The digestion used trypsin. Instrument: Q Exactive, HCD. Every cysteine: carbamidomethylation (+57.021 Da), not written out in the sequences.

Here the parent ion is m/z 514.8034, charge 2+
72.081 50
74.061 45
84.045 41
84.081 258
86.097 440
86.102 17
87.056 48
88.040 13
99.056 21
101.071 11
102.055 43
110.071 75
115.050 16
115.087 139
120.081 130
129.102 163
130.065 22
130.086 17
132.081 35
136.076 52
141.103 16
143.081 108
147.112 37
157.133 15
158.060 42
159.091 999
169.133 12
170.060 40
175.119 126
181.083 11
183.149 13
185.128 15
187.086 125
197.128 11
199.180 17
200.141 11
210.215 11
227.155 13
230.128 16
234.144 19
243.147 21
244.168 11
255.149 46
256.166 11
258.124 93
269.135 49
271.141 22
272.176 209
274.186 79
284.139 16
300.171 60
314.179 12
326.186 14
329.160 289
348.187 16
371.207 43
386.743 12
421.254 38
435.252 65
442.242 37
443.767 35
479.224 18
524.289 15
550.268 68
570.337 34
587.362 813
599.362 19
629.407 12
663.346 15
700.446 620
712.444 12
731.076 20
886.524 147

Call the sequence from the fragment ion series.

The precursor m/z of 514.8034 at charge 2+ translates to a neutral mass of 1027.592 Da.

y fragments, read from the C-terminus, starting with one water and one proton (19.018):
y1 175.119: +156.101 = R
y2 274.186: +99.067 = V
y(n) 587.362: +313.176 = residues left unassigned
y(n) 700.446: +113.084 = L/I
y(n) 886.524: +186.078 = W
Spacing between the final y ion and MH+: 142.08 = a gap consistent with A + A

For the b series, read from the N-terminus and start from a proton (1.007):
b2 143.081: +142.074 = a gap consistent with A + A
b3 329.160: +186.079 = W
b4 442.242: +113.082 = L/I

Combined: [142.074 Da]WL[313.176 Da]VR. These steps give only the mass of each gap. Any L could be I.

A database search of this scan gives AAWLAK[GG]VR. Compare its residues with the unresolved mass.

Gap 142.074 -> AA (142.074)
Gap 313.176 -> AK[GG] (313.175)
Calculated mass 1027.593 Da; observed 1027.592 Da.

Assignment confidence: firm
What each peak is: {"72.081": "immonium V", "86.097": "immonium L/I", "115.087": "a2", "143.081": "b2", "157.133": "internal-LA-CO", "159.091": "immonium W", "175.119": "y1", "185.128": "internal-LA", "230.128": "internal-AW-CO", "258.124": "internal-AW", "272.176": "internal-WL-CO", "274.186": "y2", "300.171": "internal-WL", "314.179": "internal-AK[GG]", "329.160": "b3", "371.207": "internal-AWL", "435.252": "y6-NH3^2", "442.242": "b4", "443.767": "y6^2", "570.337": "y4-NH3", "587.362": "y4", "700.446": "y5", "886.524": "y6"}